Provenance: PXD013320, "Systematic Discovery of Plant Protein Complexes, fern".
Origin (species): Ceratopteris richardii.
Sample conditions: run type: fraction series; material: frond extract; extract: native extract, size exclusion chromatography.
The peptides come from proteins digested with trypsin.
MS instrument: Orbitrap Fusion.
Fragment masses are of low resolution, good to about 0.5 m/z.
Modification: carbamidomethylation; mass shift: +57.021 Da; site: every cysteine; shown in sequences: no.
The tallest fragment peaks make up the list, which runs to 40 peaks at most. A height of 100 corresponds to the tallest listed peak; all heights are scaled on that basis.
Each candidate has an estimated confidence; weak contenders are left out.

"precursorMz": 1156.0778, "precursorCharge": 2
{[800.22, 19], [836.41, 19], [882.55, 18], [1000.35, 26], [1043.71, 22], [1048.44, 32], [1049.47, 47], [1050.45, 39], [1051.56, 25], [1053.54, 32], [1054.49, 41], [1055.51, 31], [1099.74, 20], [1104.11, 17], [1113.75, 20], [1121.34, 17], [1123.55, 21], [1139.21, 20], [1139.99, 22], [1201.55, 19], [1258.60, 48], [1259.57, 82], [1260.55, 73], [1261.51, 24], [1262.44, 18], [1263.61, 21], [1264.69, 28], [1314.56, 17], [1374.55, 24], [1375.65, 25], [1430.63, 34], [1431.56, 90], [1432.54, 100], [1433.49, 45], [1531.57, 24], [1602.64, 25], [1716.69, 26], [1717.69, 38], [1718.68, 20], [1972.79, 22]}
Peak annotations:
* 836.41 = y7
* 1048.44 = y9
* 1053.54 = b12
* 1099.74 = y22^2
* 1258.60 = y11
* 1263.61 = b14
* 1430.63 = y13
Possible sequences:
- LLGGAAIDAVGDPLPDDTLEACK - 0.60
- none of these - 0.40
Neutral mass: 2310.141 Da